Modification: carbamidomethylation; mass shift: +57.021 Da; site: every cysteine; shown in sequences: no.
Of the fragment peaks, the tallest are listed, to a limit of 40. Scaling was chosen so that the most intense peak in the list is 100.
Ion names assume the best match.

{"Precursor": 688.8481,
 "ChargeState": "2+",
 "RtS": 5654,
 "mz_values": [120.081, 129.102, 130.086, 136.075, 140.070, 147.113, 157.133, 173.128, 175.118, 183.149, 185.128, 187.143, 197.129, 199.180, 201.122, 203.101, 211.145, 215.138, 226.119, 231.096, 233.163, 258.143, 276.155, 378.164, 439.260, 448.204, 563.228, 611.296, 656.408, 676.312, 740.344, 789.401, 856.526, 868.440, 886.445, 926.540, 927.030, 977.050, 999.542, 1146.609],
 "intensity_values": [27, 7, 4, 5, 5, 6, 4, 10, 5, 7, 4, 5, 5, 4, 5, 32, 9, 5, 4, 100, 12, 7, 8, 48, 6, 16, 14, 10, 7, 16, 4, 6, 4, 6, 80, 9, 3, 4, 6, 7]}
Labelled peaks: y1+ +K at 147.113, y2+ +E at 276.155, y4+ +GD at 448.204, y5+ +D at 563.228, y6+ +L at 676.312, y7+ +L at 789.401, y8+ +P at 886.445, y9+ +I at 999.542, y10+ +F at 1146.609, b2+ +TE at 231.096, b3+ +F at 378.164, y1-H2O+ at 129.102, y1-NH3+ at 130.086, y2-H2O+ at 258.143, y8-H2O+ at 868.440, a2+ at 203.101, IP-CO internal at 183.149, IP internal at 211.145, F immonium at 120.081
Peptide: TEFIPLLDGDEK (very strong, 99%)
PTMs: none; Formula: C62H97N13O22; Calculated monoisotopic mass: 1375.6871 Da; Error: -4.0 ppm; Explained intensity: 77%; Bond coverage: 9 of 11; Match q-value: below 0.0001; Protein: Microtubule-associated protein 4 (Map4, Q5M7W5); Observed mass: 1375.682 Da; Stretches of unproven order: T1-E2, G9-D10

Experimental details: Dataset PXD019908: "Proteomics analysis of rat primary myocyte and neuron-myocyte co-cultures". The sample is from Rattus norvegicus. The study asks how sympathetic neurons affect cardiomyocyte network dynamics and conduction, using neonatal rat cardiomyocyte monocultures and sympathetic stellate neuron–cardiomyocyte co-cultures. Label-free proteomics compared co-cultures with myocyte monocultures. Only the co-culture runs are in this set. The digestion used trypsin. Instrument for these spectra: Q Exactive.